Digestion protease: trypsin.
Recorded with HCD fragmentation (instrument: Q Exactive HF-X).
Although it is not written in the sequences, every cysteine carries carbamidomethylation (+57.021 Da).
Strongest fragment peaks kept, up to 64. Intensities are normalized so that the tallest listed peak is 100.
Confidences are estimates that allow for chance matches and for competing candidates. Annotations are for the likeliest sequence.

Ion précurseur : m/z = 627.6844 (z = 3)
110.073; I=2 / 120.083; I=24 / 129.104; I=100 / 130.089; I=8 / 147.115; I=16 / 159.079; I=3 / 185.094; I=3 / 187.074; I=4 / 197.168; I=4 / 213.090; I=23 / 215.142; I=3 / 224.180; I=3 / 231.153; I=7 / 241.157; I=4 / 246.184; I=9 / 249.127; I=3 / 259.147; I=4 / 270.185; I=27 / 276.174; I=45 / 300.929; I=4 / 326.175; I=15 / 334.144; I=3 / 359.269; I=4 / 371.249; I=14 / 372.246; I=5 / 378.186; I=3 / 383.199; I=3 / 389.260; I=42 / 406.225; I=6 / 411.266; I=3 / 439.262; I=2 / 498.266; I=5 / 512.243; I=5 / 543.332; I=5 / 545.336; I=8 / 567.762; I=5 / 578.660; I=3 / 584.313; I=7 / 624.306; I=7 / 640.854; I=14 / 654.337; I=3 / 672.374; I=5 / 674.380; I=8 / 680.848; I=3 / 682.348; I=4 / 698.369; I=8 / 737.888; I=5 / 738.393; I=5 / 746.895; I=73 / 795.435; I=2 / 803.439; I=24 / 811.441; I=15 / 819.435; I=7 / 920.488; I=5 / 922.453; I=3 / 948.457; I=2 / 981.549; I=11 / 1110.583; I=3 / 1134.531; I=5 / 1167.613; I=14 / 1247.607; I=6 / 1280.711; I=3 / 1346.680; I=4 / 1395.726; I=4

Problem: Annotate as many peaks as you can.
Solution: [(110.073, "imm H"), (120.083, "imm F"), (129.104, "y_1-H2O"), (130.089, "y_1-NH3"), (147.115, "y_1"), (159.079, "internal GE-CO"), (185.094, "internal PD-CO"), (187.074, "internal GE"), (213.090, "internal PD"), (246.184, "y_2"), (259.147, "b_2-NH3"), (276.174, "b_2"), (326.175, "internal LPD"), (359.269, "y_3"), (371.249, "b_3-H2O"), (383.199, "internal PDIG"), (389.260, "b_3"), (406.225, "y_7²⁺"), (439.262, "internal LPDI"), (498.266, "y_14³⁺"), (512.243, "internal PDIGE"), (545.336, "y_5"), (578.660, "y_16³⁺"), (584.313, "y_11²⁺"), (640.854, "y_12²⁺"), (674.380, "y_6"), (698.369, "y_13²⁺"), (737.888, "y_14-H2O²⁺"), (738.393, "y_14-H2O²⁺ isotope"), (746.895, "y_14²⁺"), (803.439, "y_15²⁺"), (811.441, "y_7"), (981.549, "y_9"), (1167.613, "y_11"), (1280.711, "y_12"), (1395.726, "y_13")]

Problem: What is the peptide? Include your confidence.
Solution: FKLPDIGEGIHEGEIVK 99%